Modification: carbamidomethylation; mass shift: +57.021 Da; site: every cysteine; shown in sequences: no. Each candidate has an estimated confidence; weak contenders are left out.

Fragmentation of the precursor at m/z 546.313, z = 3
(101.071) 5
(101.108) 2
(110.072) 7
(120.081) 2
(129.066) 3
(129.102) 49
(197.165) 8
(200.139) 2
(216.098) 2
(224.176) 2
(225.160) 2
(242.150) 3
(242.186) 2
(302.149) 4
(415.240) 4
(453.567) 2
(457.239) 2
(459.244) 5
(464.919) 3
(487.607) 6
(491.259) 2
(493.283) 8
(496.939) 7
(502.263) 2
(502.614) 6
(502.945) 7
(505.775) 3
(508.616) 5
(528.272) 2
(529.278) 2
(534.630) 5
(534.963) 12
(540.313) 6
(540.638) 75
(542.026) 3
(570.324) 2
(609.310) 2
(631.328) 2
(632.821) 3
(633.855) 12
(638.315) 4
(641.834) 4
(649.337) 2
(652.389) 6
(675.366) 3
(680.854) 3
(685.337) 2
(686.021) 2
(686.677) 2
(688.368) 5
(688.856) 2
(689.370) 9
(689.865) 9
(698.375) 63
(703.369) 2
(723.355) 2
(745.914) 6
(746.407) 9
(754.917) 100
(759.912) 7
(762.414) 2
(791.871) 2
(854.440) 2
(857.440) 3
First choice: KLEQKRSDRHNLL - very strong
Modified residues: none; Molecular formula: C69H121N25O21; Monoisotopic mass: 1635.9169 Da; Share of listed intensity explained: 61%; Species: Homo sapiens; Measured neutral mass: 1635.917 Da; Termini: one end was not made by the enzyme; Order not fixed by the main ion series: Q4-K5, S7-D8, R9-L13
Peak annotations:
y12 2+ 754.917
p-NH3 3+ 540.638
y11 2+ 698.375
y10 2+ 633.855
y12-NH3 2+ 746.407
y11-H2O 2+ 689.370
y11-NH3 2+ 689.865
immonium H 110.072
p-H2O 3+ 540.313
y12-H2O 2+ 745.914
y5 652.389
b11-NH3 2+ 688.368
immonium Q 101.071
y8 2+ 505.775
b2-NH3 225.160
a1 101.108
b2-H2O 224.176
b2 242.186
y7 854.440

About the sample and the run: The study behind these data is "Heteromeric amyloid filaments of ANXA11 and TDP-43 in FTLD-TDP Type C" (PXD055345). This one is from Homo sapiens. Sarkosyl-insoluble filaments, HFIP disassembly, urea, reduction/alkylation, chymotrypsin digestion, STAGE-tip fractionation (5-60% MeCN), nanoLC C18, Q Exactive Plus, DDA top15. Recorded for this sample: material: prefrontal cortex, sarkosyl-insoluble filament extract; clinical group: FTLD-TDP type C; extract: sarkosyl-insoluble, chymotrypsin digest; fraction: 3. The peptides result from digestion with chymotrypsin. Acquired on Q Exactive Plus with HCD.